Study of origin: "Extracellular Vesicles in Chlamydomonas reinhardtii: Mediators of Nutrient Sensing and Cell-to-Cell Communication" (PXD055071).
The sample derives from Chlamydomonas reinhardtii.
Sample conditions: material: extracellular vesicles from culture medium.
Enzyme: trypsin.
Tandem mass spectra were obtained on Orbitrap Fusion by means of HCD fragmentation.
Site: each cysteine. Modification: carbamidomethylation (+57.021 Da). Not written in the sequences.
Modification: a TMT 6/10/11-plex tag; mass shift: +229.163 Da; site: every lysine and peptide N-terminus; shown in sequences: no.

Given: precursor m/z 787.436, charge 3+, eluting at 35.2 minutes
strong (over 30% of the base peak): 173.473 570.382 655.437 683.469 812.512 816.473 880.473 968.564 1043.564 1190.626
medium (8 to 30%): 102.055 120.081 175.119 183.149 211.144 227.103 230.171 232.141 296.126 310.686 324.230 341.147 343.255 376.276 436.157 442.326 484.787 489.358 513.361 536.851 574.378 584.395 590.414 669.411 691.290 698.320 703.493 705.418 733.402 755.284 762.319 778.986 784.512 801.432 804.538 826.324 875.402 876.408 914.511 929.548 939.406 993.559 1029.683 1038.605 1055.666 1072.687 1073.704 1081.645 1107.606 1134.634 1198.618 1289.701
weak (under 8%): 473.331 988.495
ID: IVAGLEPENTNIFLQM(ox)LGR
Estimated probability: 99%
Other candidates: nothing close
Modified residues: oxidation on M16
Theoretical neutral mass: 2359.2773 Da
Share of listed intensity explained: 36%
Bond coverage: 13 of 18
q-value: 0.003
From protein: TRAF3-interacting protein 1 (CHLRE_11g467739v5, A8JBY2)
Neutral mass: 2359.286 Da
Peaks accounted for: y1 at 175.12, y2 at 232.14, y6 at 733.40, y7 at 880.47, y8 at 993.56, y9 at 1107.61, b1 at 343.26, b2 at 442.33, b3 at 513.36, b4 at 570.38, b5 at 683.47, b6 at 812.51, b8 at 1038.61, y6-64 at 669.41, y7-64 at 816.47, b9-18 at 1134.63, a6 at 784.51, PEN internal at 341.15, E immonium at 102.06, F immonium at 120.08, cleaved tag at 230.17